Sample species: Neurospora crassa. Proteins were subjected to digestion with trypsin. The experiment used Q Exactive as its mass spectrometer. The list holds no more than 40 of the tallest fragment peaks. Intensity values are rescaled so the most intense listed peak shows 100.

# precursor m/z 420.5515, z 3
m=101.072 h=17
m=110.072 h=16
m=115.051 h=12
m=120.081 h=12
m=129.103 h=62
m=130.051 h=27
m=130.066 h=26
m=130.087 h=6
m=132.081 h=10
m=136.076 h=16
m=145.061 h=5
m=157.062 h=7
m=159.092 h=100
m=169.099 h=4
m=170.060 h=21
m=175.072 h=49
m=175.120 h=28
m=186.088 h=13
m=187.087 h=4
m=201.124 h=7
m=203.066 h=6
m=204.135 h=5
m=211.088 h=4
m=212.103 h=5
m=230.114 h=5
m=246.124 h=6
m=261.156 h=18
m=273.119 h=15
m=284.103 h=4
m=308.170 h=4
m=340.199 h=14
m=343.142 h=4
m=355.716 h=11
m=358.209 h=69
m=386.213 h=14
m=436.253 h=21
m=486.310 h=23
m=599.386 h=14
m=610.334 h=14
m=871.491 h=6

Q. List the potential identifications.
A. DSWSGQIKPGGK (confidence 0.99)

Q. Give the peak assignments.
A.
- 101.072: Q immonium
- 115.051: int GG
- 129.103: y1-18
- 130.087: y1-17
- 145.061: int SG
- 159.092: W immonium
- 175.072: a2
- 186.088: int GQ
- 203.066: b2
- 204.135: y2
- 212.103: int PGG
- 261.156: y3
- 273.119: int SGQ
- 340.199: y4-18
- 355.716: y7-17^2+
- 358.209: y4
- 436.253: y9^2+
- 486.310: y5
- 599.386: y6
- 871.491: y9

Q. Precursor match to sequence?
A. Error +1.6 ppm vs. calculated m/z 420.5508.

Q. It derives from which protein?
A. Vacuolar aspartyl aminopeptidase Lap4 (NCU04192, Q1K7D9), residues 96 to 107.

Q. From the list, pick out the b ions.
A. b2.